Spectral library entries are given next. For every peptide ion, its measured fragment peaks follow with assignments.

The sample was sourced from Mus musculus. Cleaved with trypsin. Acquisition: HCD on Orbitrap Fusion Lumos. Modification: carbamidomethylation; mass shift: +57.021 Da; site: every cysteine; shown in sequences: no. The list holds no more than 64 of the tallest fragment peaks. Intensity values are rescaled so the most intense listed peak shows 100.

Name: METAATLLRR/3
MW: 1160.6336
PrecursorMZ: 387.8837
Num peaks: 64
120.080 9
127.039 12
129.054 6
129.102 15
130.086 7
133.043 5
136.075 10
145.097 11
147.112 11
159.091 7
170.062 6
173.092 13
175.119 39 y1
178.271 8
188.074 19
192.998 15
194.995 12
202.052 5
213.087 6
215.121 20
232.075 5
232.203 5
233.095 26 a2
238.118 5
239.150 8
245.059 100
246.127 8
260.196 7
261.090 7 b2
263.070 6
267.116 21
277.170 9
284.144 7
306.042 6
336.135 13
343.209 17
346.096 9
353.081 10
355.070 12
365.241 15 y6++
370.191 28
371.175 13
383.212 8
397.704 5
400.757 22 y7++
427.280 8 y3-NH3
429.268 15
451.283 84 y8++
456.268 5
480.267 6
497.799 9
506.800 25 y9-H2O++
515.804 56 y9++
520.797 7
540.364 6 y4-NH3
622.313 6
641.404 14 y5-NH3
658.434 7 y5
666.344 5
670.354 5
712.448 10 y6-NH3
729.475 6 y6
783.489 5 y7-NH3
794.398 7
Confidence in the match: 0.99

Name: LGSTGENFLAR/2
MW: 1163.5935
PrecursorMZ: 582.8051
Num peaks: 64
127.086 10
129.102 58
130.065 13
130.086 10
131.129 11
136.075 14
145.061 16
147.113 23
155.117 7
159.078 8
159.091 17
161.092 11
171.113 34 b2
175.119 31 y1
178.249 12
178.269 38
185.165 100
186.124 8
201.124 11
204.135 35
210.025 12
213.122 8
213.160 27
226.118 15
228.097 13
240.133 26 b3-H2O
244.213 16
246.155 17 y2
249.160 16
277.154 11
331.192 8
359.239 11 y3
390.214 18
398.727 50
479.736 11
480.243 17
487.322 11
506.308 15 y4
517.263 14
528.291 12
532.283 15
551.818 11
573.795 12 precursor-H2O++
620.350 32 y5
642.376 15
679.379 17
703.385 11
727.401 12
727.929 9
735.918 27
745.884 72
749.390 25 y6
758.403 12
759.392 10
759.877 12
767.389 17
767.887 25
806.418 88 y7
863.462 21
907.469 38 y8
918.385 9
974.538 9
994.496 23 y9
1051.509 54 y10
Confidence in the match: 0.99

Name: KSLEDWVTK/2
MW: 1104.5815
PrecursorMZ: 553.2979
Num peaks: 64
120.081 28
129.102 88 y1-H2O
130.085 10 y1-NH3
136.076 57
147.113 22 y1
157.133 10
175.119 59
185.128 9
217.136 18
219.113 49
230.150 15 y2-H2O
240.134 16
248.160 43 y2
267.116 70
276.134 17
295.111 27
319.144 12
331.208 34
347.229 12 y3
405.726 11
419.239 34
444.293 8
449.202 12
471.246 13
533.309 22 y4
535.254 10
543.785 46
544.275 50
544.782 50 precursor-NH3++
558.334 13
573.288 15 b5
587.276 57
588.271 12
631.271 8
645.348 23
646.350 26
648.335 15 y5
658.317 33
685.315 9
686.319 13
735.429 12
747.379 13
748.383 26
750.413 10
759.364 12 b6
777.377 21 y6
787.358 43
792.415 41
793.418 87
810.447 14
847.457 26
848.449 14
858.429 20 b7
890.461 39 y7
902.442 21
904.442 12
921.532 15
924.455 33
930.439 19
941.476 11 b8-H2O
942.523 14
948.448 18
959.482 19 b8
977.492 100 y8
Confidence in the match: 0.99